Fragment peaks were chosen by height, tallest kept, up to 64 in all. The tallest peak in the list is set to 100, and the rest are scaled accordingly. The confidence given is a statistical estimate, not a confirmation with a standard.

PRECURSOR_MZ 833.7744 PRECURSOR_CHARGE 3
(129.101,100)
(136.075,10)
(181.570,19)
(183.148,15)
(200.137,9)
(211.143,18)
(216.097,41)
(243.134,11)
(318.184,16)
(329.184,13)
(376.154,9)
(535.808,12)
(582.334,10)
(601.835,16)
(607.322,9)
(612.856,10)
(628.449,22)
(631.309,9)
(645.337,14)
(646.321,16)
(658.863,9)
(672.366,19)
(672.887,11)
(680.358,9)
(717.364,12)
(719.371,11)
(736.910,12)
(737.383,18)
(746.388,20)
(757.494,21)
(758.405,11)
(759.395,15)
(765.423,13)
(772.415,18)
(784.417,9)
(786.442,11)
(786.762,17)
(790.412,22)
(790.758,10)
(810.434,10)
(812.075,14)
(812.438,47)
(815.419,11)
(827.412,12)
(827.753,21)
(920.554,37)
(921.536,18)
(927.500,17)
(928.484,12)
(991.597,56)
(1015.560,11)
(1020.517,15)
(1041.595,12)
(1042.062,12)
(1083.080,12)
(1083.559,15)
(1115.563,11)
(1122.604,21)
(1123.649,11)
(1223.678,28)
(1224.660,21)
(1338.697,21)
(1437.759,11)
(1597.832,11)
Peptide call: AAKM[Oxidation]EVKKC[Carbamidomethyl]VDTMAYEKRVLI, fairly high
Precursor error: -1.8 ppm; Bond coverage: 8 of 20; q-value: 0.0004; Protein match: Secretoglobin family 1D member 1 (SCGB1D1, O95968); Protein's organism: Homo sapiens; Observed mass: 2498.301 Da; Order taken from the database: A1-V6, K7-C9, T12-M13, K17-I21
Peak annotations:
ion	m/z
Imm-Y	136.08
int. M[Oxidation]EV	376.15
y5+	628.45
b6+	646.32
y6+	757.49
y13-H2O++	790.41
precursor-CH4SO+++	812.44
y7+	920.55
y15++	927.50
y8+	991.60
y10+	1223.68
y11+	1338.70
y12+	1437.76

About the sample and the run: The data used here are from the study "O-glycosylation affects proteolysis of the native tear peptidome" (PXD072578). The specimen is from Homo sapiens. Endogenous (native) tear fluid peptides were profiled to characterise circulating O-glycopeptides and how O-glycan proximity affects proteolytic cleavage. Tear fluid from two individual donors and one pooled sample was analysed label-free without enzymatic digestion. Digestion protocol: none (no protease). Fragmentation by HCD; spectra measured on Orbitrap Eclipse.